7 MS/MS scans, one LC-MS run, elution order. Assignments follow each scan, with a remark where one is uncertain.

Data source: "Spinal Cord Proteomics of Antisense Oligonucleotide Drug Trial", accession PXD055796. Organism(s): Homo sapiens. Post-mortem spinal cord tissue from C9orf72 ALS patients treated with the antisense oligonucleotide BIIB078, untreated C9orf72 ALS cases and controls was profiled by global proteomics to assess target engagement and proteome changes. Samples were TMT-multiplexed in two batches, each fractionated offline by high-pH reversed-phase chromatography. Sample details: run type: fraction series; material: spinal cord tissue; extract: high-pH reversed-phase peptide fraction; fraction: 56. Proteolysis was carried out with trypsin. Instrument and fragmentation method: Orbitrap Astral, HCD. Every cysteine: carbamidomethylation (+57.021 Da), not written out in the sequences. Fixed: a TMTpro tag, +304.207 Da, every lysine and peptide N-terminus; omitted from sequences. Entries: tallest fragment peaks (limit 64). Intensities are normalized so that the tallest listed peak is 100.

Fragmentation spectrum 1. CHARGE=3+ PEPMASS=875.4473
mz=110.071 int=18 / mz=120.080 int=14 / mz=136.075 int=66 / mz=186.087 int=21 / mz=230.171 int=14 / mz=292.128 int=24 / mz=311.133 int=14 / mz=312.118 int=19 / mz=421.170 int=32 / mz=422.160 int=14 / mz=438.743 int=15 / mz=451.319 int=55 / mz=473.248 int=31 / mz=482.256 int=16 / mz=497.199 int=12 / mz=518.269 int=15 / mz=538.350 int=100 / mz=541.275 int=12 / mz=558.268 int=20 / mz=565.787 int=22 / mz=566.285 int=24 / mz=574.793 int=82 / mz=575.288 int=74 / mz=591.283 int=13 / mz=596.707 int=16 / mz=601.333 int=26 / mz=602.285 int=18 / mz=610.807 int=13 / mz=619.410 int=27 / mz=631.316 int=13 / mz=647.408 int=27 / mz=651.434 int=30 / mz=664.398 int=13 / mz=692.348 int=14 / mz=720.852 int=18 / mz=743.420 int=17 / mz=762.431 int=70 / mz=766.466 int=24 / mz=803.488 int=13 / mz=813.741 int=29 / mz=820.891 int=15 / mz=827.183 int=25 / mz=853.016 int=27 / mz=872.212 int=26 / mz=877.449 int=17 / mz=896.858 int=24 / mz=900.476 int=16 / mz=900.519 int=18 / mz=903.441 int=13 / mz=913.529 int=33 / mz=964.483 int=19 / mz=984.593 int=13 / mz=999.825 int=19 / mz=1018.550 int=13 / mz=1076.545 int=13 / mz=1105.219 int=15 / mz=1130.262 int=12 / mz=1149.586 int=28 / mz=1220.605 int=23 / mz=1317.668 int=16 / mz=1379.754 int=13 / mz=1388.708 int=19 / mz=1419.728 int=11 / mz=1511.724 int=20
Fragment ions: [(120.080, "imm. F"), (136.075, "imm. Y"), (292.128, "int. GAY"), (421.170, "int. YQE"), (451.319, "y1"), (538.350, "y2"), (619.410, "a3"), (647.408, "b3"), (651.434, "y3"), (762.431, "b4"), (766.466, "y4"), (877.449, "b5"), (913.529, "y5"), (964.483, "b6"), (1220.605, "b9"), (1511.724, "b11")]
Best hit: QTIDN(+0.98)SQGAYQEAFDISK
Conf.: 0.95
Elemental formula: C102[13C]14H180N24[15N]4O40; Explained intensity: 38%; Bonds covered: 11 of 17; From protein: 14-3-3 protein theta (YWHAQ, P27348)

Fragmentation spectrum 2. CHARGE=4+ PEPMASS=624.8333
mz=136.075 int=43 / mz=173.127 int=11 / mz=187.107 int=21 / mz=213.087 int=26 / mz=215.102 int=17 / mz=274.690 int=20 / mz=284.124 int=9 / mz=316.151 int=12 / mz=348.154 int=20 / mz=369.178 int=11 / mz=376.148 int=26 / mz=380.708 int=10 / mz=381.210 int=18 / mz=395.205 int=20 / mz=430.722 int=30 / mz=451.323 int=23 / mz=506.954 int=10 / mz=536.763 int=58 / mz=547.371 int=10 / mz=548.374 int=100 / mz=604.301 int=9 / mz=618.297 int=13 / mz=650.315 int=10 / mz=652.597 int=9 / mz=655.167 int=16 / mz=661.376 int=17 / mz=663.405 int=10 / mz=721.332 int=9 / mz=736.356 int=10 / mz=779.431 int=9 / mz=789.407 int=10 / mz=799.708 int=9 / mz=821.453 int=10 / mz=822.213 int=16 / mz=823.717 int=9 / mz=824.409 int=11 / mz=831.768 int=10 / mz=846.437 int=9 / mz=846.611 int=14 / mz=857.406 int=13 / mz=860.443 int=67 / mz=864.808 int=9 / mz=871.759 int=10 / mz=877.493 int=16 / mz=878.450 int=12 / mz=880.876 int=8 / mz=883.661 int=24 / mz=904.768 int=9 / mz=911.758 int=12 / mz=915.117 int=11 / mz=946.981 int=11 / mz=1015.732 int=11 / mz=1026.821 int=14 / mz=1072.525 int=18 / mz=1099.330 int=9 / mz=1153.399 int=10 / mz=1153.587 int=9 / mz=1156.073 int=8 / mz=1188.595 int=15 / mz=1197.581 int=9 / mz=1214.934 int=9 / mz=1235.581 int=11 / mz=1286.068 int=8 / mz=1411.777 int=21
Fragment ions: [(136.075, "imm. Y"), (274.690, "y2++"), (284.124, "int. APD"), (316.151, "int. TVD"), (376.148, "int. PDY"), (451.323, "y1"), (548.374, "y2"), (663.405, "y3"), (789.407, "b5"), (860.443, "b6"), (877.493, "y5"), (1072.525, "b8"), (1235.581, "b9")]
Best hit: NT(-18.01)GTEAPDYLATVDVDPK
Conf.: 0.15
Close rivals: NTGT(-18.01)EAPDYLATVDVDPK (confidence 0.15); NTGTE(-18.01)APDYLATVDVDPK (confidence 0.05); something unlisted (confidence 0.65)

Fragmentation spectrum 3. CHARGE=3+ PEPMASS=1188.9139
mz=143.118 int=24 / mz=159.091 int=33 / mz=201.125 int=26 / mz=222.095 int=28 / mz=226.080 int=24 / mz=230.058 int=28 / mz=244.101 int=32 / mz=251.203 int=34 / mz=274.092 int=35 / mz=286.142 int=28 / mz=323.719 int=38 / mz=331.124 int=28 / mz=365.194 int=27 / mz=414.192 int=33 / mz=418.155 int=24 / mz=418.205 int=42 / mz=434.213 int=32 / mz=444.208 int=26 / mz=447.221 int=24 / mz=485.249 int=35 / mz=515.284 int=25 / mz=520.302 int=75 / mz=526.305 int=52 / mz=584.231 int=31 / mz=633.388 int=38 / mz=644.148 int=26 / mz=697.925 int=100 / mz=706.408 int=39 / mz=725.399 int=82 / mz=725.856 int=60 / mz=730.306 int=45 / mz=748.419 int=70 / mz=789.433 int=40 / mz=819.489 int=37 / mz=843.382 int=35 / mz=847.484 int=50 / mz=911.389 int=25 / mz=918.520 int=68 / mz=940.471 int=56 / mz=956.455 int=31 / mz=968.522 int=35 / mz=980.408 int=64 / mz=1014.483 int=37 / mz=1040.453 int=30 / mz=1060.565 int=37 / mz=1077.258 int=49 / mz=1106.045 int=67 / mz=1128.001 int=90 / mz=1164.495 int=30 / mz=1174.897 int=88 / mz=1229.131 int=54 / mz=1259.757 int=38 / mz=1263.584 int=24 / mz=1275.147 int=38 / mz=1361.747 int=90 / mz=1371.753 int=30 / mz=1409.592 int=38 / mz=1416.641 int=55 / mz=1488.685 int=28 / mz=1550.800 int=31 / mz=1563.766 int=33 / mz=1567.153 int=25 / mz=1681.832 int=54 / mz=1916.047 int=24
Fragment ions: [(520.302, "b2"), (633.388, "b3"), (748.419, "b4"), (819.489, "a5"), (847.484, "b5"), (918.520, "b6"), (1550.800, "b12")]
Best hit: SQIDVALSQ(+0.98)DSTYQGERAYQHGGVTGLSQY as its M+1 isotope
Conf.: 0.25
Close rivals: SQIDVALSQDSTYQGERAYQ(+0.98)HGGVTGLSQY as its M+1 isotope (confidence 0.10); SQIDVALSQDSTYQGERAYQHGGVTGLSQ(+0.98)Y as its M+1 isotope (confidence 0.10); SQIDVALSQDSTYQ(+0.98)GERAYQHGGVTGLSQY as its M+1 isotope (confidence 0.10); something unlisted (confidence 0.45)

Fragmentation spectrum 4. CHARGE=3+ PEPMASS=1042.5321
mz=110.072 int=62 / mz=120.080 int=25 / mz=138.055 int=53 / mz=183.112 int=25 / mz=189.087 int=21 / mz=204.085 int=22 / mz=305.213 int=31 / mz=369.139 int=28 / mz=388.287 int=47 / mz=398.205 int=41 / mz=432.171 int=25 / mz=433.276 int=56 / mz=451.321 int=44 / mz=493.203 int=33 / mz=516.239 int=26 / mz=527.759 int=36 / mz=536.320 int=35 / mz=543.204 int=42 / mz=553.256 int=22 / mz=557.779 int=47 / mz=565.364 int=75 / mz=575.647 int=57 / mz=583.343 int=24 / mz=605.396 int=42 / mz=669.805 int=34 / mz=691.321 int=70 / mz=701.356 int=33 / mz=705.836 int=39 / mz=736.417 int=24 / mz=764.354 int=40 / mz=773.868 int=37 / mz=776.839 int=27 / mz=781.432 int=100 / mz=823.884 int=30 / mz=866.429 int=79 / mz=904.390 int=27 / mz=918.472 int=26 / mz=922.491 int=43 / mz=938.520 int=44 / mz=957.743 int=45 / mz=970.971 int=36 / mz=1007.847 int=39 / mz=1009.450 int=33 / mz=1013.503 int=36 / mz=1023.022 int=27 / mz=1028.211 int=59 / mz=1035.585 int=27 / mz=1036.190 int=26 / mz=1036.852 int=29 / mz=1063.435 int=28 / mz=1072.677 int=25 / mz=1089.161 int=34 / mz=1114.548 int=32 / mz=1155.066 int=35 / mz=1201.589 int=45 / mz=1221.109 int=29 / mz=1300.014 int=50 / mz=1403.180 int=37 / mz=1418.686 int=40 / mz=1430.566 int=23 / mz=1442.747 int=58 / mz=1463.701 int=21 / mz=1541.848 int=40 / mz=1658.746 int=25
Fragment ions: [(120.080, "imm. F"), (305.213, "cleaved tag"), (433.276, "b1"), (451.321, "y1"), (536.320, "a2"), (565.364, "y2"), (781.432, "y4"), (866.429, "b5"), (1013.503, "b6"), (1036.190, "precursor-NH3+++"), (1114.548, "b7"), (1201.589, "b8"), (1658.746, "b12-NH3")]
Best hit: QMQSSFTSSEQ(+0.98)ELERLRSENK as its M+2 isotope
Conf.: 0.55
Close rivals: QMQSSFTSSEQELERLRSENK as its M+3 isotope (confidence 0.15); something unlisted (confidence 0.30)

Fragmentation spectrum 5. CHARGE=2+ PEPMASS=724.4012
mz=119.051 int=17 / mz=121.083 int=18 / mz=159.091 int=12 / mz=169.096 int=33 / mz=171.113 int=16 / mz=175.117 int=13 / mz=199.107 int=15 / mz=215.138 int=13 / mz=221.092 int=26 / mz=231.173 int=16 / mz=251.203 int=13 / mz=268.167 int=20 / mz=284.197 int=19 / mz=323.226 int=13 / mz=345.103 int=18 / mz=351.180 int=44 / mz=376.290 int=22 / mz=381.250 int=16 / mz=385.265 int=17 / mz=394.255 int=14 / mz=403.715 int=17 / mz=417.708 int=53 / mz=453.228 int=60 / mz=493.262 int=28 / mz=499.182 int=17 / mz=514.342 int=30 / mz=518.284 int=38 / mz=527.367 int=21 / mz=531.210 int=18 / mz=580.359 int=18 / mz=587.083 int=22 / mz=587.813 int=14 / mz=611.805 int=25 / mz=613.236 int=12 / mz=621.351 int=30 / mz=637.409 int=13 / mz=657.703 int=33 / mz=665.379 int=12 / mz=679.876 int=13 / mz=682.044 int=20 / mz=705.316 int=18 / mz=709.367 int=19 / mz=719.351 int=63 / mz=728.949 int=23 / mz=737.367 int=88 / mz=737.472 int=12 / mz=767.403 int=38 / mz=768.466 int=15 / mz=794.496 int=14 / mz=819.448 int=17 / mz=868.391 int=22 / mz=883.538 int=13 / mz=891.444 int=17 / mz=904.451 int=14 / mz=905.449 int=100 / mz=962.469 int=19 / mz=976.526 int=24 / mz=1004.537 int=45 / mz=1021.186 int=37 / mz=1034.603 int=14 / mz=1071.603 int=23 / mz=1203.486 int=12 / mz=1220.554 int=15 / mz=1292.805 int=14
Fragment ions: [(709.367, "a4"), (719.351, "b4-H2O"), (737.367, "b4"), (905.449, "b6"), (976.526, "a7"), (1004.537, "b7")]
Best hit: EDTSPAVLGLAA
Conf.: 0.60
Close rivals: something unlisted (confidence 0.40)

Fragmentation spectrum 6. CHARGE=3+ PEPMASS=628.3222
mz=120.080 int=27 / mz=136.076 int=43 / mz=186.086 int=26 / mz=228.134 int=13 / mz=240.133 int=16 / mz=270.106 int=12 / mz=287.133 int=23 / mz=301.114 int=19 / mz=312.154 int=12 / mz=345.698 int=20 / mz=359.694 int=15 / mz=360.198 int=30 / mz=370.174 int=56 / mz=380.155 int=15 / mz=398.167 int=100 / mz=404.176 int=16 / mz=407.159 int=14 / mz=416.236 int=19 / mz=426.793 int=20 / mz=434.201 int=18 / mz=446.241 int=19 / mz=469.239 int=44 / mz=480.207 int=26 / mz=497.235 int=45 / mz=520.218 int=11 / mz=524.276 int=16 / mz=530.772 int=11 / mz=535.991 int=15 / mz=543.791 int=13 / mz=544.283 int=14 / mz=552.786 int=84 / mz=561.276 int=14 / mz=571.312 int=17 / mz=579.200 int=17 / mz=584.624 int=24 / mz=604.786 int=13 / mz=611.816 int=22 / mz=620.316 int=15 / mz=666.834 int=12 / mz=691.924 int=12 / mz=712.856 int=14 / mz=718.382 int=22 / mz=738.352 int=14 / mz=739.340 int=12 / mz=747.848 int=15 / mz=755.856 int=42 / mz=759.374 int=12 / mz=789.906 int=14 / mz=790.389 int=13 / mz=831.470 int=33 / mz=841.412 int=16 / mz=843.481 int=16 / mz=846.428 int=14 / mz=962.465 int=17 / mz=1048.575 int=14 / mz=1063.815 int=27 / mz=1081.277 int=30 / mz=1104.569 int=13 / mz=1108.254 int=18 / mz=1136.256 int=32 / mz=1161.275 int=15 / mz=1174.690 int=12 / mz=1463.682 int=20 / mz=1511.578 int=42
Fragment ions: [(120.080, "imm. F"), (136.076, "imm. Y"), (359.694, "b3++"), (416.236, "b4++"), (524.276, "b6++"), (543.791, "b7-H2O++"), (552.786, "b7++"), (571.312, "b2"), (718.382, "b3"), (755.856, "b10++"), (831.470, "b4"), (1104.569, "b7")]
Best hit: HEFLTDGYQDLGAI
Conf.: 0.40
Close rivals: something unlisted (confidence 0.60)

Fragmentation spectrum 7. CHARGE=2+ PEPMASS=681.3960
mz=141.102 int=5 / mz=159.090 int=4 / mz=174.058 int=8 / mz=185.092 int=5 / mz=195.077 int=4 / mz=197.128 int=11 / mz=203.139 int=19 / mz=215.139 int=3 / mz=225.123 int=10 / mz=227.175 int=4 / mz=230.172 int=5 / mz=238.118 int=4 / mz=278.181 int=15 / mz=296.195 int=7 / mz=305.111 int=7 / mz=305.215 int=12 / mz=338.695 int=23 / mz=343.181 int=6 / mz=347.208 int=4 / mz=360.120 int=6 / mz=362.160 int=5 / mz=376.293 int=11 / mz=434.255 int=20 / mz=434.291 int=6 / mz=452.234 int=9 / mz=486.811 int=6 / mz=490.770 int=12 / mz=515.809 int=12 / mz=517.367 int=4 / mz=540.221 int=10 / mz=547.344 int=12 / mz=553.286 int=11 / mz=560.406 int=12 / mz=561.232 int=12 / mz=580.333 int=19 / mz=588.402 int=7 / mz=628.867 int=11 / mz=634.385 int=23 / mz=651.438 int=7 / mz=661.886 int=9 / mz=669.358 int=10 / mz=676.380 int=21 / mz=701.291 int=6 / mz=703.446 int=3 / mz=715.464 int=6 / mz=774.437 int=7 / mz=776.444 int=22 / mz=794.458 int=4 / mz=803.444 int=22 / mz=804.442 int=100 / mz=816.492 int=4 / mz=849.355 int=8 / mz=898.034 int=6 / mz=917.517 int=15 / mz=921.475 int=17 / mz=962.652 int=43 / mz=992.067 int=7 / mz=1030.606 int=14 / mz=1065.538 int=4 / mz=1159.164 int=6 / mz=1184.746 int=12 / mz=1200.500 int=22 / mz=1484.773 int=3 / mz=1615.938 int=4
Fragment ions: [(203.139, "y2"), (305.215, "cleaved tag"), (434.255, "b1"), (547.344, "b2"), (676.380, "b3"), (776.444, "a4"), (804.442, "b4"), (917.517, "b5"), (1030.606, "b6")]
Best hit: EIEQLIELA
Conf.: 0.99
Elemental formula: C55[13C]7H105N11[15N]2O20; Explained intensity: 32%; Bonds covered: 7 of 8; From protein: Sodium/calcium exchanger 1 (SLC8A1, P32418); Peptide ends: one end was not made by the enzyme